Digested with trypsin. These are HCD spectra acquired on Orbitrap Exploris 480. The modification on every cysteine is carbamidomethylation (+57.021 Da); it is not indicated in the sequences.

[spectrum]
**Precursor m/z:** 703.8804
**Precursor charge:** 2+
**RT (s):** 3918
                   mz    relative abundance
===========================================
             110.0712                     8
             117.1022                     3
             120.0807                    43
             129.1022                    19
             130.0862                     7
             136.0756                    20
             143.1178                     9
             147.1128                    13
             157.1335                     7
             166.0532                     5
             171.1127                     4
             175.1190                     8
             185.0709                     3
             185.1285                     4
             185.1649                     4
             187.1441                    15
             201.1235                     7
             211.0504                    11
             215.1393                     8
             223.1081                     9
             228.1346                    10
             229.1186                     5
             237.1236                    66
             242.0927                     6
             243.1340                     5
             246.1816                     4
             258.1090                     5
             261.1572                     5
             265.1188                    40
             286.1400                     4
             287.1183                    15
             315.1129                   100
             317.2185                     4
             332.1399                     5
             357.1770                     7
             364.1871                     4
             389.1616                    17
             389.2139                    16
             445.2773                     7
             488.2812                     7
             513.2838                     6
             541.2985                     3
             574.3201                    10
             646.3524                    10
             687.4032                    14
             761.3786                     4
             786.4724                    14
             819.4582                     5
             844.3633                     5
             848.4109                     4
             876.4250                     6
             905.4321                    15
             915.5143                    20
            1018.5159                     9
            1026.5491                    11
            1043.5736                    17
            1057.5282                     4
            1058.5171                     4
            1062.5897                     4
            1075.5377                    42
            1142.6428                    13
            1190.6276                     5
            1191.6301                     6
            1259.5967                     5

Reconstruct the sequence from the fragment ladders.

The uncharged mass of the precursor at m/z 703.8804 (2+) is 1405.746 Da.

y ladder as read from the C-terminus, with water plus a proton (19.018) as the base:
y1 147.1128: +128.0950 = K
y2 246.1816: +99.0688 = V
y3 317.2185: +71.0369 = A
y4 445.2773: +128.0588 = Q
y5 574.3201: +129.0428 = E
y6 687.4032: +113.0831 = L/I
y7 786.4724: +99.0692 = V
y8 915.5143: +129.0419 = E
y9 1043.5736: +128.0593 = Q
y10 1142.6428: +99.0692 = V
From the last y ion to the intact peptide (MH+): 264.11 = a gap (could be T + Y, in either order)

b series, reading in from the N-terminus, initial value a proton (1.007):
b2 265.1188: +264.1115 = a gap (could be T + Y, in either order)
b3 364.1871: +99.0683 = V

That gives {264.1115}VQEVLEQAVK; these steps do not settle the rest. I and L are not distinguished.

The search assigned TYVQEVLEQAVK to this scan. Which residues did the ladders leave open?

TY accounts for the 264.1115 gap (calc. 264.111).
Calculated mass 1405.745 Da; observed 1405.746 Da.

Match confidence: 0.99
Labelled peaks: 147.11: y1 | 246.18: y2 | 317.22: y3 | 445.28: y4 | 574.32: y5 | 687.40: y6 | 786.47: y7 | 915.51: y8 | 1043.57: y9 | 1142.64: y10 | 265.12: b2 | 364.19: b3 | 129.10: y1-H2O | 130.09: y1-NH3 | 1026.55: y9-NH3 | 513.28: y9-H2O++ | 237.12: a2 | 357.18: int. VQE | 136.08: Imm-Y